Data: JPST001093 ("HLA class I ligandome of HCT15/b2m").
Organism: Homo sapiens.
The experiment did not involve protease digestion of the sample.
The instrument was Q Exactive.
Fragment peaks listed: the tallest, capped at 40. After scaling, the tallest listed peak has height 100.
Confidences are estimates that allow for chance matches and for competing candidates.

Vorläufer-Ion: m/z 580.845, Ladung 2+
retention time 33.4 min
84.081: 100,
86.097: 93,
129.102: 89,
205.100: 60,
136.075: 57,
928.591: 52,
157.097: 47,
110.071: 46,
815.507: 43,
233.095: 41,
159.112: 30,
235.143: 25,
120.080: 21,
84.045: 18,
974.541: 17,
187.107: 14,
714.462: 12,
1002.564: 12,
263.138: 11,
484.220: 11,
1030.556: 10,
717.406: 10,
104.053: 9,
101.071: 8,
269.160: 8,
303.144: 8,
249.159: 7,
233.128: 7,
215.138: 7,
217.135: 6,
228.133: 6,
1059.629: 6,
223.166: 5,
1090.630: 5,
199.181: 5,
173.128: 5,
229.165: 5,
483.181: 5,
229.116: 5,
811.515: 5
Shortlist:
#1 TMITKRLAQV	0.90
Cleavages seen: 4 of 9 | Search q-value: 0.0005 | Protein: ER membrane protein complex subunit 1 (EMC1, Q8N766) | Observed mass: 1159.675 Da | Order taken from the database: K5-V10
Peak labels: imm(Q-NH3) 84.045 | imm(K-NH3) 84.081 | imm(L/I) 86.097 | imm(Q) 101.071 | imm(M) 104.053 | a2 205.100 | y2-H2O 228.133 | y2-NH3 229.116 | b2 233.095 | y6 714.462 | y7 815.507 | y8 928.591 | y9 1059.629